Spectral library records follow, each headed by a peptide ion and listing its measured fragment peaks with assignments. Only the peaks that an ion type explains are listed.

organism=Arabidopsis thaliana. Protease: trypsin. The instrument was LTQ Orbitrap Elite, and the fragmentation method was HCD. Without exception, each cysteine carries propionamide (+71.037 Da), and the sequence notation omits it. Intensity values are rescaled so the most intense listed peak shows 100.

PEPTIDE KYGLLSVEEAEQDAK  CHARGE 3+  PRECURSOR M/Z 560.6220
101.072,20 [imm. Q] 102.055,98 [imm. E]
129.103,66 [y1-H2O] 130.087,25 [y1-NH3]
136.076,62 [imm. Y] 147.113,100 [y1]
200.141,42 [y2-H2O] 201.125,22 [y2-NH3]
218.151,33 [y2] 333.178,29 [y3]
444.214,39 [y4-NH3] 461.240,34 [y4]
462.275,34 [b4] 572.273,23 [y5-H2O]
575.357,50 [b5] 590.284,58 [y5]
644.381,57 [b6-H2O] 661.316,91 [y6]
662.392,63 [b6] 733.466,22 [a7]
743.450,15 [b7-H2O] 761.459,51 [b7]
772.356,25 [y7-H2O] 790.357,68 [y7]
901.400,17 [y8-H2O] 919.404,55 [y8]
Assignment confidence: 99%

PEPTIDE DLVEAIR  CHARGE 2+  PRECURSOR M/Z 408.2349
102.056,1 [imm. E] 157.135,2 [int(AI-CO)]
158.094,1 [y1-NH3] 175.119,12 [y1]
185.130,1 [int(AI)] 201.090,3 [int(EA)]
201.124,100 [a2] 229.119,28 [b2]
271.177,5 [y2-NH3] 288.204,3 [y2]
300.158,4 [int(VEA)] 342.216,4 [y3-NH3]
359.241,22 [y3] 470.278,5 [y4-H2O]
488.284,61 [y4] 587.353,66 [y5]
Assignment confidence: 95%

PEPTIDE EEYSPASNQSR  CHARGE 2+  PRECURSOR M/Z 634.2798
102.055,8 [a1] 136.076,49 [imm. Y]
223.110,10 [int(YS-CO)] 231.099,27 [a2]
241.084,10 [b2-H2O] 251.105,5 [int(YS)]
259.093,30 [b2] 380.195,19 [y7^2+]
422.161,6 [b3] 491.180,10 [b4-H2O]
591.292,12 [y5] 662.330,15 [y6]
759.378,100 [y7] 846.407,41 [y8]
1009.476,27 [y9]
Assignment confidence: 99%

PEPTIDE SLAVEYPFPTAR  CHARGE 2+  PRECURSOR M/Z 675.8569
102.055,2 [imm. E] 120.081,2 [imm. F]
136.076,5 [imm. Y] 143.118,12 [int(AV-CO)]
171.113,13 [int(AV)] 173.129,48 [a2]
175.119,7 [y1] 201.124,59 [b2]
217.134,2 [int(PF-CO)] 229.118,7 [int(VE)]
245.129,4 [int(PF)] 246.155,1 [y2]
254.150,2 [b3-H2O] 261.124,1 [int(YP)]
272.161,59 [b3] 300.156,10 [int(AVE)]
343.234,5 [a4] 344.693,4 [y6^2+]
353.219,2 [b4-H2O] 371.230,9 [b4]
392.183,1 [int(VEY)] 426.225,3 [y7^2+]
427.231,9 [y4-NH3] 444.258,16 [y4]
472.274,2 [a5] 482.262,2 [b5-H2O]
500.273,4 [b5] 591.327,8 [y5]
671.349,4 [y6-NH3] 688.379,100 [y6]
833.438,1 [y7-H2O] 834.420,3 [y7-NH3]
851.443,59 [y7] 962.476,5 [y8-H2O]
980.486,70 [y8] 1079.554,28 [y9]
1150.592,35 [y10]
Assignment confidence: 99%